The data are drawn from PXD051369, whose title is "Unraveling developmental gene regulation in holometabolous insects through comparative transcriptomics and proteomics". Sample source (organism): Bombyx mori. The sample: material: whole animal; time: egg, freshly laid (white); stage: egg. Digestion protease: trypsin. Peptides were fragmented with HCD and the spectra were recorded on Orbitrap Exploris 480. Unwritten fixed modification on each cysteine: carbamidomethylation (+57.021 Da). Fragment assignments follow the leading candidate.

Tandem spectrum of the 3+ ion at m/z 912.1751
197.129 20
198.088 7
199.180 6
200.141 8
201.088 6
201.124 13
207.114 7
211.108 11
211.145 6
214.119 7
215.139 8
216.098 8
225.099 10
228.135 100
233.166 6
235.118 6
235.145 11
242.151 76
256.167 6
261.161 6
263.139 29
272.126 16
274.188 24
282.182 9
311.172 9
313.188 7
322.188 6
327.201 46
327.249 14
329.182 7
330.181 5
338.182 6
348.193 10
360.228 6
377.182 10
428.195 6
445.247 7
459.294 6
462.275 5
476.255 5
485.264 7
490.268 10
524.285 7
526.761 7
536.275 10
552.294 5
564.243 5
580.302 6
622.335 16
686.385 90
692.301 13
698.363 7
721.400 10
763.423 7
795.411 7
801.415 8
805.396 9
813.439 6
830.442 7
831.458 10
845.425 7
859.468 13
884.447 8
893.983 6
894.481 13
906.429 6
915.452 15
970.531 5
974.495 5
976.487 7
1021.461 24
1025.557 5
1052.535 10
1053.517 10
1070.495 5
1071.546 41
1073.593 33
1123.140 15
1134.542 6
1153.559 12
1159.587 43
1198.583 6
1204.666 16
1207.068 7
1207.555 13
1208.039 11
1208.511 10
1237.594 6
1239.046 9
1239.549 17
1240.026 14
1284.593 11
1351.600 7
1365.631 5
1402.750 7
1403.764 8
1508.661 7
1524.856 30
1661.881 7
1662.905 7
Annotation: 360.228 y4+ | 459.294 y5+ | 830.442 y8+ | 1524.856 y15+ | 1661.881 y16+ | 831.458 y16++ | 1123.140 y23++ | 1204.666 y24++ | 228.135 b2+ | 327.201 b3+ | 490.268 b4+ | 1073.593 b11+ | 201.124 y2-NH3+ | 813.439 y8-NH3+ | 884.447 y9-NH3+ | 211.108 b2-NH3+ | 1403.764 b14-H2O+ | 200.141 a2+ | 462.275 a4+ | 214.119 VGG internal | 311.172 PNV internal | 313.188 NVV internal | 377.182 NVY internal | 476.255 NVYV internal
Likeliest peptide: LNVYVGGGSLIHPNVVLTAAHYVAAAK
Probability: 90%
Molecular formula: C126H200N34O34 | Monoisotopic mass: 2733.4966 Da | Share of listed intensity explained: 30% | Bonds covered: 8 of 26 | From protein: Phenoloxidase-activating factor 2 (SPH1, Q8I9N4) | Position in protein: 188-214 | Neutral mass: 2733.503 Da | Order taken from the database: L1-N2, V5-I11, P13-A19, A20-Y22, A24-K27
Looks chimeric with: VAAIQSIFISHPTGEM[Oxidation]MQAMAEMTHNDPSVEVR, charge 4, m/z 911.68; its peaks: 242.151 b3+ | 274.188 y2+ | 686.385 y6+ | 801.415 y7+ | 915.452 y8+ | 1153.559 y10+